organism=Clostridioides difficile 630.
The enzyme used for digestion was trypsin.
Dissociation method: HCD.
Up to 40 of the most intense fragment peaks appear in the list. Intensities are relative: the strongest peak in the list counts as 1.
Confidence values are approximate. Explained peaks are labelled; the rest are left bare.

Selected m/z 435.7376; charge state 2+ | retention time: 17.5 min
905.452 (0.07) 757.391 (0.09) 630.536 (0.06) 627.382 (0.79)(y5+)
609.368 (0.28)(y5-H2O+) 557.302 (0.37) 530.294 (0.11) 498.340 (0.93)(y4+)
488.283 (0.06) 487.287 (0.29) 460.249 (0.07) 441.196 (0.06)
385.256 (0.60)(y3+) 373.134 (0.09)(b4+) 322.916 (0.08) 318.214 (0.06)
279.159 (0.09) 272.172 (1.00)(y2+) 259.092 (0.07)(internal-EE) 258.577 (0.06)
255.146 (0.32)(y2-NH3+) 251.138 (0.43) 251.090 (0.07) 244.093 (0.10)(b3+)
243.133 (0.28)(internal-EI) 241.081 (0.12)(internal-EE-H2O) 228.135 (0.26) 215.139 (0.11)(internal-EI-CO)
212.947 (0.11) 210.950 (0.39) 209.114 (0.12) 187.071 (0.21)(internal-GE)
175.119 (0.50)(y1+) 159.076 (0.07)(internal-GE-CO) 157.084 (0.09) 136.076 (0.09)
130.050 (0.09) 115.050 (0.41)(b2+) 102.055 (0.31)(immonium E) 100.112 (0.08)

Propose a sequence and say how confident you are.
GGEEIIPR [confident]

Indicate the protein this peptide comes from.
Chloride ion channel protein (CD630_06060, X1W3M4), residues 478 to 485.

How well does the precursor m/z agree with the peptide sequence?
Compared with the calculated m/z (435.7376), the error amounts to 0.0 ppm.